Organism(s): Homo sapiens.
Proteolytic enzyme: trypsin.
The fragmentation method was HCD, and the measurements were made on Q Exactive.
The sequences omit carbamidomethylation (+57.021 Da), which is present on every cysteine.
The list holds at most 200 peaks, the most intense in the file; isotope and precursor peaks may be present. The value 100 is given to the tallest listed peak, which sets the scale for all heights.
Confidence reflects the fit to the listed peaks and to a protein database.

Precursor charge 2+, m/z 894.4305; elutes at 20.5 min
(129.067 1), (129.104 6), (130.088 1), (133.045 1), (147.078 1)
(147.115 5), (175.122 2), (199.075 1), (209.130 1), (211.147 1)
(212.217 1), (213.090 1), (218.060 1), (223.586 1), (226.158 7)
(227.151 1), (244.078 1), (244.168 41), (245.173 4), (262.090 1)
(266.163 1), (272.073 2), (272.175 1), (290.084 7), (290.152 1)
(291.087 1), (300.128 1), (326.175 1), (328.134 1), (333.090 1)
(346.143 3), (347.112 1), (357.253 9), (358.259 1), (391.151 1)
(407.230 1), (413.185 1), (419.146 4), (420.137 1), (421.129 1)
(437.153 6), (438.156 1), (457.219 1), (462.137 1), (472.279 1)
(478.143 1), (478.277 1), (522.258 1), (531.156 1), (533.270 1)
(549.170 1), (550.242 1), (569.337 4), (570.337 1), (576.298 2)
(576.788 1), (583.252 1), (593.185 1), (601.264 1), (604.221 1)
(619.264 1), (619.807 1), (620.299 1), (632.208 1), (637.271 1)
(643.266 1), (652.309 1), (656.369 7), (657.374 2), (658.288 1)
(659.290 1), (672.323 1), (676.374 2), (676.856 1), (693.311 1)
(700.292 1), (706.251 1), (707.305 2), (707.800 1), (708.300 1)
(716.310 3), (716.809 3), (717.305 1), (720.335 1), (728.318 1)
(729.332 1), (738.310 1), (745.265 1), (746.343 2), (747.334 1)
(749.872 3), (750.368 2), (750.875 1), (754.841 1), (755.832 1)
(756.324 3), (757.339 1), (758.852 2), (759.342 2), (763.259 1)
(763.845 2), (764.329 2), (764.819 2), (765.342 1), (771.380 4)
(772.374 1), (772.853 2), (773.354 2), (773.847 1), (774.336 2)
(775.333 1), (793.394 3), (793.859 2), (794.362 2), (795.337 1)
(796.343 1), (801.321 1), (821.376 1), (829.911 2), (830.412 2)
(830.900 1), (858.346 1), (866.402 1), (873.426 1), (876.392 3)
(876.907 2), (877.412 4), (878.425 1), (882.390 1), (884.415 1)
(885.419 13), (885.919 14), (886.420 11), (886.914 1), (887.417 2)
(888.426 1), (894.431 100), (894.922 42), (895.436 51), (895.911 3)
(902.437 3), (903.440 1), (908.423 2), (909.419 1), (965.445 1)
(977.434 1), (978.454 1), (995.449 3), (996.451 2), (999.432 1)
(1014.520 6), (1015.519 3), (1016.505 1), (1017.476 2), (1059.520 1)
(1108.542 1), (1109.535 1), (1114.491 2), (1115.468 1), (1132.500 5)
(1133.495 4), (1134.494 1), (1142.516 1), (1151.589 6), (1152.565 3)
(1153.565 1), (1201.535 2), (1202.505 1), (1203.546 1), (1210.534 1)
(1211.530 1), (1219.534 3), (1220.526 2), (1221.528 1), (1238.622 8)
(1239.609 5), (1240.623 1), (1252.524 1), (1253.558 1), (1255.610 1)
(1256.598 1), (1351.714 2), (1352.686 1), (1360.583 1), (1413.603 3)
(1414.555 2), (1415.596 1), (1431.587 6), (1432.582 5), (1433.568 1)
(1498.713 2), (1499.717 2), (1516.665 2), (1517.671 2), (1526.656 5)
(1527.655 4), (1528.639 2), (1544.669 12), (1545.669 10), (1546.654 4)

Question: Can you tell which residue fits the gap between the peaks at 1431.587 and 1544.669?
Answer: Between the peaks lies a gap of 113.082, matching leucine or isoleucine (L/I), for which the residue mass is 113.084.

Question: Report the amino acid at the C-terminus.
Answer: Lysine, K.

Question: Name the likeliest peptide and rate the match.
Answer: ECFLSHKDDSPDLPK
Conf.: high

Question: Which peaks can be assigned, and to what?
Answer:
894.43: precursor(2+)
244.17: y2
885.92: precursor-H2O(2+) isotope
885.42: precursor-H2O(2+)
1544.67: b13
886.42: precursor-H2O(2+) 2nd isotope
1545.67: b13 isotope
357.25: y3
1238.62: y11
226.16: y2-H2O
656.37: y6
290.08: b2
1431.59: b12
129.10: y1-H2O
437.15: b3
1014.52: y9
1151.59: y10
147.12: y1
1526.66: b13-H2O
1132.50: b9
1432.58: b12 isotope
245.17: y2 isotope
771.38: y7
569.34: y5
1133.50: b9 isotope
1527.66: b13-H2O isotope
419.15: b3-H2O
902.44: b7
716.31: b12(2+)
1015.52: y9 isotope
749.87: y13(2+)
1219.53: b10
1413.60: b12-H2O
716.81: b12(2+) isotope
756.32: b6-H2O
707.31: b12-H2O(2+)
830.41: y14(2+) isotope
657.37: y6 isotope
774.34: b6
272.07: b2-H2O
750.37: y13(2+) isotope
773.35: b13(2+) isotope
829.91: y14(2+)
772.85: b13(2+)
1414.56: b12-NH3
1351.71: y12
746.34: a6
1017.48: b8
764.33: b13-NH3(2+)
763.85: b13-H2O(2+)
576.30: y10(2+)
1114.49: b9-H2O
619.81: y11(2+)
903.44: b7 isotope
1202.51: b10-NH3
550.24: b4
358.26: y3 isotope
1115.47: b9-NH3
130.09: y1-NH3
717.31: b12(2+) 2nd isotope
619.26: b5-H2O
884.42: b7-H2O
886.91: precursor-H2O(2+) 3rd isotope
213.09: int PD
707.80: b12-H2O(2+) isotope
438.16: b3 isotope
266.16: int HK
262.09: a2
821.38: b14(2+)
637.27: b5
775.33: b6 isotope
570.34: y5 isotope
750.88: y13(2+) 2nd isotope
472.28: y4
1134.49: b9 2nd isotope
999.43: b8-H2O
133.05: imm C(cam)
291.09: b2 isotope
601.26: b10-H2O(2+)
708.30: b12-H2O(2+) 2nd isotope
326.18: int PDL
211.15: int LP

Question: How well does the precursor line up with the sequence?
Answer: The theoretical m/z is 894.4171, which gives an error of +15.0 ppm.